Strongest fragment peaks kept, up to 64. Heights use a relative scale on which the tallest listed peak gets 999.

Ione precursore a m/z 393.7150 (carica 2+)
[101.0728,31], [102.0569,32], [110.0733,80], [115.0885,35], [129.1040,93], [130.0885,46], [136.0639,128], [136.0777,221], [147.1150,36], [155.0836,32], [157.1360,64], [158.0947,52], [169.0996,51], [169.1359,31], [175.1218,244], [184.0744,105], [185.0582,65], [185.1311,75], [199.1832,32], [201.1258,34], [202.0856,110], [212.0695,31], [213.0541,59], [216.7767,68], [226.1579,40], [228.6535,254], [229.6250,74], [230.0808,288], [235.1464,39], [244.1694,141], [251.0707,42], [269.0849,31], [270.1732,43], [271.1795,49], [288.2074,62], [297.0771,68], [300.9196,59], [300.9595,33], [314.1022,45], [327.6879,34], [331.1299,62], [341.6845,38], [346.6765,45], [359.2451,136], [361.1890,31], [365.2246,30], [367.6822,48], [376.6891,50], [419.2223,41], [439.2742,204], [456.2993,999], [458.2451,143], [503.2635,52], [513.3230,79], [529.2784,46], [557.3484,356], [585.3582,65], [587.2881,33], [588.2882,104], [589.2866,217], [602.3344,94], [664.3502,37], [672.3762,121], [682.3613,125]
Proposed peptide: NDTPAIR (99%)
Formula: C32H55N11O12 | Backbone bonds with an ion: 6 of 6 | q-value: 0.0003 | Taxon: Brochothrix thermosphacta | Order not fixed by the main ion series: none
Peak identities: 157.1360 -> int AI-CO, 158.0947 -> y1-NH3, 169.0996 -> int PA, 175.1218 -> y1, 185.1311 -> int AI, 202.0856 -> a2, 212.0695 -> b2-H2O, 213.0541 -> b2-NH3, 228.6535 -> y4 2+, 230.0808 -> b2, 270.1732 -> y5-H2O 2+, 271.1795 -> y2-NH3, 288.2074 -> y2, 314.1022 -> b3-NH3, 327.6879 -> y6-H2O 2+, 331.1299 -> b3, 359.2451 -> y3, 439.2742 -> y4-NH3, 456.2993 -> y4, 557.3484 -> y5, 672.3762 -> y6

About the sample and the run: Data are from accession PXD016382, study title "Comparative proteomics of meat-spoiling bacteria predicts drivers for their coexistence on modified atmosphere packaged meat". The sample: material: bacterial cells; medium: meat simulation medium; time: exponential growth phase. Proteolysis was carried out with trypsin. MS2 spectra: HCD, acquired on Q Exactive HF-X.